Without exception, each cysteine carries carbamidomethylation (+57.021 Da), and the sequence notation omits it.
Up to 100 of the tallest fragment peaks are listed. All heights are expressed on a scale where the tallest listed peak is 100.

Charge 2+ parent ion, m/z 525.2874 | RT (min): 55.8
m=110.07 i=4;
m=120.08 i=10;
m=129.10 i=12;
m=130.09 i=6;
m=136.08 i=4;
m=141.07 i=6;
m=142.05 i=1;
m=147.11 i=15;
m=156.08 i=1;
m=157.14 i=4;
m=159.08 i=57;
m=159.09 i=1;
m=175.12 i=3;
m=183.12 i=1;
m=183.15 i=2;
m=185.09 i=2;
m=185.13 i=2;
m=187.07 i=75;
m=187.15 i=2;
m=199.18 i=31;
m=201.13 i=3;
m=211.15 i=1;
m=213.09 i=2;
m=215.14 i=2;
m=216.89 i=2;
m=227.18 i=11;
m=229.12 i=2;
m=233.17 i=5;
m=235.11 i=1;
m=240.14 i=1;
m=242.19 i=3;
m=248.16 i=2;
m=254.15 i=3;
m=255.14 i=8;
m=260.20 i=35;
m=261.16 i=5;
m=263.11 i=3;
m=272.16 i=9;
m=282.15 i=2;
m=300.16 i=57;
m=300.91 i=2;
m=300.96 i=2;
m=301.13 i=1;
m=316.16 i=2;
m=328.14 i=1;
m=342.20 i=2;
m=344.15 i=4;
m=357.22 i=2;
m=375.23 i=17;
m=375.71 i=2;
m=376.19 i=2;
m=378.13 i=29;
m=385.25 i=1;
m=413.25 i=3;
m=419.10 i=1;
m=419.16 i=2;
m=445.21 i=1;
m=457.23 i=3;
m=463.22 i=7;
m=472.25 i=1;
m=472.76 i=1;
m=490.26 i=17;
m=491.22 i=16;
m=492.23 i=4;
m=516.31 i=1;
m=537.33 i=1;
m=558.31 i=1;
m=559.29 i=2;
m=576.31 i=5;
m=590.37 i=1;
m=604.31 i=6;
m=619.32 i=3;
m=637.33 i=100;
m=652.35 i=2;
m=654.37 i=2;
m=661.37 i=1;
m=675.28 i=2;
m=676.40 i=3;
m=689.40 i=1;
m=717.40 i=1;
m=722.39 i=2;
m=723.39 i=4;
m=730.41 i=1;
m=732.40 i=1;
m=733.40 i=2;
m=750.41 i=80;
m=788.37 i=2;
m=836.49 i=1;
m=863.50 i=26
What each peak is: y1 at 147.11, y2 at 260.20, y3 at 375.23, y4 at 490.26, y5 at 637.33, y6 at 750.41, y6^2+ at 375.71, y7 at 863.50, b2 at 187.07, b3 at 300.16, b4 at 413.25, y1-H2O at 129.10, y1-NH3 at 130.09, y2-H2O at 242.19, y3-H2O at 357.22, y4-H2O at 472.25, y5-H2O at 619.32, y6-H2O at 732.40, b3-H2O at 282.15, a2 at 159.08, a3 at 272.16, a4 at 385.25, internal AL-CO at 157.14, internal AL at 185.13, internal LI-CO at 199.18, internal DL-CO at 201.13, internal LI at 227.18, internal DL at 229.12, internal IF-CO at 233.17, internal FD-CO at 235.11, internal IF at 261.16, internal FD at 263.11, internal DDL at 344.15, internal IFD at 376.19, internal FDD at 378.13, immonium F at 120.08
Proposed peptide: DALIFDDLK
How sure: 99%
Alternatives: none in contention
Modified residues: none
Calculated mass: 1048.5441 Da
Precursor mass error: +15.4 ppm
Share of listed intensity explained: 82%
Measured neutral mass: 1048.560 Da
Residues whose order the peaks leave open: D1-A2

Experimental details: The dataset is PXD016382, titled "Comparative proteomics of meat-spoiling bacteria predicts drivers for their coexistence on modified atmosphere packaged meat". Sample details: material: bacterial cells; medium: meat simulation medium; time: exponential growth phase. Digest: trypsin. Tandem mass spectra were obtained on Q Exactive HF-X by means of HCD fragmentation.